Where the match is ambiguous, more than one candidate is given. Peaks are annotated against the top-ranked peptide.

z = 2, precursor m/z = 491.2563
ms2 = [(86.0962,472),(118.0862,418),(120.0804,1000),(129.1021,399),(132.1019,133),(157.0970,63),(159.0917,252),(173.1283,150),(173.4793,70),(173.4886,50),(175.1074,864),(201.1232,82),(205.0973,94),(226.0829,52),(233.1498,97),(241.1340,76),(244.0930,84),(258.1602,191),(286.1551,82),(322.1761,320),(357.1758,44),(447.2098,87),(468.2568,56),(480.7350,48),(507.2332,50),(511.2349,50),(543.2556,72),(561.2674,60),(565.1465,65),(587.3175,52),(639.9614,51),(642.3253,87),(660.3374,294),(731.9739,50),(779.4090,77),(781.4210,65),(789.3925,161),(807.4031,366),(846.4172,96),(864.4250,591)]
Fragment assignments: [(118.0862, "y1+ +V"), (175.1074, "y2+ +G"), (322.1761, "y3+ +F"), (286.1551, "b2+ +WV"), (660.3374, "b6+"), (807.4031, "b7+ +F"), (864.4250, "b8+ +G"), (157.0970, "y2-H2O+"), (642.3253, "b6-H2O+"), (789.3925, "b7-H2O+"), (846.4172, "b8-H2O+"), (258.1602, "a2+"), (779.4090, "a7+"), (173.1283, "internal-SL-CO"), (201.1232, "internal-SL"), (205.0973, "internal-FG"), (86.0962, "L/I immonium"), (120.0804, "F immonium"), (159.0917, "W immonium")]
Sequences that fit: {"WVSSSLFGV": "98%"}
Modifications: none
Chemical formula: C47H68N10O13
Theoretical neutral mass: 980.4967 Da
Mass error: +1.3 ppm
Matched intensity: 77%
Cleavages seen: 4 of 8
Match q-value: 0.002
Protein match: PRELI domain-containing protein 1, mitochondrial (PRELID1, Q9Y255)
Taxon: Homo sapiens
Order not shown by the fragments: W1-V2, S3-L6

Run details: Source species: Homo sapiens. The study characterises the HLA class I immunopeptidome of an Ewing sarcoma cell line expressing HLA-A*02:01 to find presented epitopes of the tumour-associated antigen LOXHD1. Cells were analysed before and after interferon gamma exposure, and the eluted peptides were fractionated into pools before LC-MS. Sample conditions: run type: fraction series; strain: SK-N-MC expressing HLA-A*02:01; material: cells; health: Ewing sarcoma; treatment: untreated; extract: HLA class I peptides (bb7.2 immunoprecipitation); fraction: 4. The peptides under study were measured in the absence of a protease digestion step. Source instrument: Orbitrap Fusion.